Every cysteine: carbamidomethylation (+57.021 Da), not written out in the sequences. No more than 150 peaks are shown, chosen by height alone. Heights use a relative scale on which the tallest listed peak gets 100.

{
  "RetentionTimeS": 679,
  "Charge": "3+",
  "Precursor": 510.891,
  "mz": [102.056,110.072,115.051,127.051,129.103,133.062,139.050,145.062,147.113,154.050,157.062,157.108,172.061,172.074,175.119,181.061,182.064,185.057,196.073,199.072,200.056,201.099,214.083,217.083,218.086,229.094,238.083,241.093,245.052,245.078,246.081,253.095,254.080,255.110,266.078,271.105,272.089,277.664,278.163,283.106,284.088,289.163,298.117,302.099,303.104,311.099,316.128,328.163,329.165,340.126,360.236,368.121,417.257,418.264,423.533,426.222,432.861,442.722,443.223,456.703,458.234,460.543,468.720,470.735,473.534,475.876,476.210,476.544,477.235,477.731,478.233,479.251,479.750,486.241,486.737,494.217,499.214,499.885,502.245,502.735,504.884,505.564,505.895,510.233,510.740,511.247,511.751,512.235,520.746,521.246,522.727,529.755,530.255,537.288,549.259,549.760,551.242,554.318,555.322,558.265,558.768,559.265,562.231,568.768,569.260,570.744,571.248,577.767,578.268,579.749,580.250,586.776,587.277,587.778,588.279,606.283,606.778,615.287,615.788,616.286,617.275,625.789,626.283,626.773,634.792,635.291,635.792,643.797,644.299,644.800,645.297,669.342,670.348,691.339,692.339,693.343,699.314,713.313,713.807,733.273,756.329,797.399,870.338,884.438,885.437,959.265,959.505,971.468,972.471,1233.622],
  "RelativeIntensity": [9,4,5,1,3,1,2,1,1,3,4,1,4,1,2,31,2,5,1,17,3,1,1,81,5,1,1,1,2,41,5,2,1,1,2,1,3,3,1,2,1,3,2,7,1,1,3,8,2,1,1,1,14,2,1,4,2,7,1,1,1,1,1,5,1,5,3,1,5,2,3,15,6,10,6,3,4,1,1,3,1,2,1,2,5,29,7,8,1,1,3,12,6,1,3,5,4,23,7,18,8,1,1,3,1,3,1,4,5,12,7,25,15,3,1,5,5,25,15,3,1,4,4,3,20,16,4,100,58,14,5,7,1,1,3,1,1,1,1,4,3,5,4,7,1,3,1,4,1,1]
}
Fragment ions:
- 147.113: y(1)
- 360.236: y(3)
- 417.257: y(4)
- 554.318: y(5)
- 277.664: y(5)++
- 669.342: y(6)
- 797.399: y(7)
- 884.438: y(8)
- 442.722: y(8)++
- 971.468: y(9)
- 486.241: y(9)++
- 529.755: y(10)++
- 558.265: y(11)++
- 586.776: y(12)++
- 615.287: y(13)++
- 643.797: y(14)++
- 245.078: b(2)
- 302.099: b(3)
- 129.103: y(1)-H2O
- 537.288: y(5)-NH3
- 477.235: y(9)-H2O++
- 520.746: y(10)-H2O++
- 549.259: y(11)-H2O++
- 577.767: y(12)-H2O++
- 578.268: y(12)-NH3++
- 606.283: y(13)-H2O++
- 634.792: y(14)-H2O++
- 699.314: y(15)-H2O++
- 284.088: b(3)-H2O
- 217.083: a(2)
- 504.884: parent-H2O+++
- 115.051: int(GG)
- 127.051: int(GS-H2O)
- 145.062: int(GS)
- 172.074: int(GGG)
- 229.094: int(GGGG)
- 253.095: int(DH)
- 102.056: imm. E
- 110.072: imm. H
- 218.086: a(2) isotope
- 246.081: b(2) isotope
- 278.163: y(5)++ isotope
- 303.104: b(3) isotope
- 418.264: y(4) isotope
- 443.223: y(8)++ isotope
- 521.246: y(10)-H2O++ isotope
- 530.255: y(10)++ isotope
- 555.322: y(5) isotope
- 558.768: y(11)++ isotope
- 559.265: y(11)++ 2nd isotope
- 587.277: y(12)++ isotope
- 587.778: y(12)++ 2nd isotope
- 588.279: y(12)++ 3rd isotope
- 615.788: y(13)++ isotope
- 616.286: y(13)++ 2nd isotope
- 635.291: y(14)-H2O++ isotope
- 635.792: y(14)-H2O++ 2nd isotope
- 644.299: y(14)++ isotope
- 644.800: y(14)++ 2nd isotope
- 645.297: y(14)++ 3rd isotope
- 670.348: y(6) isotope
- 885.437: y(8) isotope
- 972.471: y(9) isotope
Suggested sequence: DEGGGGSSSQDHGGRK [99%]
Chemical formula: C57H91N23O27; Residues whose order the peaks leave open: D1-E2, G14-R15

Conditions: The sample was sourced from Homo sapiens. Enzyme: trypsin. The data were collected using HCD fragmentation.